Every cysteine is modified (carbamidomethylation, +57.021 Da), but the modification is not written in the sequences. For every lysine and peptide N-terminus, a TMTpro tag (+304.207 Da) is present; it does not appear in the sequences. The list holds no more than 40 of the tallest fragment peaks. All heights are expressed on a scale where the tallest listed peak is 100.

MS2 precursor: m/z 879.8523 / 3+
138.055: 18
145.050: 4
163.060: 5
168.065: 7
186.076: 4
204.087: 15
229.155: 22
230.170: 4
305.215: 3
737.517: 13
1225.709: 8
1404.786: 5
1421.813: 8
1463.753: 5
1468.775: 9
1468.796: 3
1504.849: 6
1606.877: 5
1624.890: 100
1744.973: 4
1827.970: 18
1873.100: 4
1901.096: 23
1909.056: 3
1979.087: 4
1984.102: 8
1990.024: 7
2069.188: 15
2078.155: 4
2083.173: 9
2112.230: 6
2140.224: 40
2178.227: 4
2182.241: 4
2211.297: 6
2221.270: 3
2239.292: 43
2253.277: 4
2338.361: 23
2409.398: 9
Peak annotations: 229.16 (y2 +PL) | 737.52 (b1 +K) | 1225.71 (b5) | 1468.80 (b7 +NE) | 1901.10 (b8 +K) | 2069.19 (b10 +PA) | 2140.22 (b11 +A) | 2239.29 (b12 +V) | 2338.36 (b13 +V) | 2409.40 (b14 +A) | 2221.27 (b12-H2O) | 1873.10 (a8) | 2112.23 (a11) | 2211.30 (a12) | 305.22 (cleaved tag)
Top hit: KPEFDNEKPAAVVAPL
Confidence: 0.99
Formula: C103[13C]21H200N22[15N]6O33
Calculated monoisotopic mass: 2636.5359 Da
Share of listed intensity explained: 46%
Protein match: Calcyclin-binding protein (Cacybp, Q6AYK6)
Location: 53-68
Taxon: Rattus norvegicus
Neutral mass: 2636.535 Da
Residues the ladder does not order: P2-D5, N6-E7, P9-A10, P15-L16

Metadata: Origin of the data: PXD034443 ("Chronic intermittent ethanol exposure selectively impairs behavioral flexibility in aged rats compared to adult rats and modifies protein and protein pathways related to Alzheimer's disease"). Species: Rattus norvegicus. Conditions of this sample: material: hippocampus; time: young adult (8 weeks old at start); tmt mix: ethanol gavage and water gavage rats; fraction: 6. The protease here was trypsin. The experiment used Q Exactive HF as its mass spectrometer.